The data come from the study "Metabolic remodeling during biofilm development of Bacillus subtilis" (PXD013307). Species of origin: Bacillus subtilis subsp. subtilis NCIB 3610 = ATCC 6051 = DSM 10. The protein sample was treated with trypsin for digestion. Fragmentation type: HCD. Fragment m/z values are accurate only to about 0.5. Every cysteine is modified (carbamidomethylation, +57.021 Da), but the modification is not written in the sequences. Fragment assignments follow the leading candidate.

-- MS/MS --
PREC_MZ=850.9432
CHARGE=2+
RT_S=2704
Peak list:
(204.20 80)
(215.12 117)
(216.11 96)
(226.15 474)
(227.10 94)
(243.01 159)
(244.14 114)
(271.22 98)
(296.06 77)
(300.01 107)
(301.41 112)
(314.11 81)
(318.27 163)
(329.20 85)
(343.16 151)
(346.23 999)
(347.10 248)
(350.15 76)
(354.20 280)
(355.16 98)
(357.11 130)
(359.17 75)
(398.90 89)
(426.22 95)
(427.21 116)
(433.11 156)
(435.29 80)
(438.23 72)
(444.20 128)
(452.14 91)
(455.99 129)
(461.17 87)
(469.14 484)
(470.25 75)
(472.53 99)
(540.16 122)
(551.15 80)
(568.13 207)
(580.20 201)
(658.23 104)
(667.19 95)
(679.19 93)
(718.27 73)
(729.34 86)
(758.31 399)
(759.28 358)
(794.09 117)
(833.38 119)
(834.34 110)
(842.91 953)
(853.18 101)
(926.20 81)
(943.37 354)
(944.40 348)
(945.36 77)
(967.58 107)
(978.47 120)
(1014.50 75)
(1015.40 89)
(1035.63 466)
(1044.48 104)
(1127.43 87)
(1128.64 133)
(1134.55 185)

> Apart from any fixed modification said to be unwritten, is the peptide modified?
The answer is no.

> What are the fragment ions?
y(2)-17 at 215.12, y(3) at 346.23, y(4)-17 at 444.20, y(4) at 461.17, b(5) at 658.23, b(6) at 729.34, y(7) at 758.31, precursor-17^2 at 842.91, b(8) at 943.37, b(9) at 1014.50, b(10) at 1127.43

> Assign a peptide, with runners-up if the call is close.
1. RMLQEAVDALIDNGR [0.99]

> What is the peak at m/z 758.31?
The ion observed at m/z 758.31 is y(7). It represents the last 7 residues (ALIDNGR), charge 1+.

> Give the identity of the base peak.
The peak at m/z 346.23 is y(3): the last 3 residues (NGR), charge 1+.